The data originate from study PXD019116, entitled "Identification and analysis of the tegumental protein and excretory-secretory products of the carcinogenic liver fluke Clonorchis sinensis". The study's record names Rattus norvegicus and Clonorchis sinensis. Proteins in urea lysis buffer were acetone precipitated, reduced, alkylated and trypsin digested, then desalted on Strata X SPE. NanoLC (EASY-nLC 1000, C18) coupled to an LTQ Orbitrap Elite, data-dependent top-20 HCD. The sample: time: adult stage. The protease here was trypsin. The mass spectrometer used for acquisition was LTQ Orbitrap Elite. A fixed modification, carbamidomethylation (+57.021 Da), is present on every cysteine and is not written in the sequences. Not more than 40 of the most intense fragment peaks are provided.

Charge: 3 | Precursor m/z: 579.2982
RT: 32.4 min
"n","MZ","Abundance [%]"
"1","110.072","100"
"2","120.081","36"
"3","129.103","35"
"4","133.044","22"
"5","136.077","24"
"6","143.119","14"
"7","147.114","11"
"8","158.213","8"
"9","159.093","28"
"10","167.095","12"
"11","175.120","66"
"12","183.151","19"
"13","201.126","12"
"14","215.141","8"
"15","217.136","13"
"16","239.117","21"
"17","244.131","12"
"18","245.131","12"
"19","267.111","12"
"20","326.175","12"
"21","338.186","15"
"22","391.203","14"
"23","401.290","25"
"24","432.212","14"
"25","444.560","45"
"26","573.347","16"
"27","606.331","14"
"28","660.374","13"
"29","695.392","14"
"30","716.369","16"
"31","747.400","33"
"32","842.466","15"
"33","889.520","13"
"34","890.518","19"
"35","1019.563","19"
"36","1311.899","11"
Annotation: 175.120 = y(1) +R | 401.290 = y(3) +LL | 573.347 = y(5) +GD | 660.374 = y(6) +S | 747.400 = y(7) +S | 244.131 = b(2) +KD | 391.203 = b(3) +F | 716.369 = b(6) +PLD | 326.175 = internal PLD | 120.081 = imm. F | 133.044 = imm. C(cam)
Best hit: KDFPLDCISSGDLLR
Probability correct: 99%
PTMs: only the fixed ones
Calculated monoisotopic mass: 1734.8611 Da
Error: +6.7 ppm
Share of listed intensity explained: 34%
Bonds covered: 8 of 14
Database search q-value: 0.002
From protein: GTP:AMP phosphotransferase, mitochondrial (AK3, Q564A6)
Location: 32-46
Observed mass: 1734.873 Da
Peptide ends: one end was not made by the enzyme
Stretches of unproven order: K1-D2, P4-D6, C7-I8, G11-D12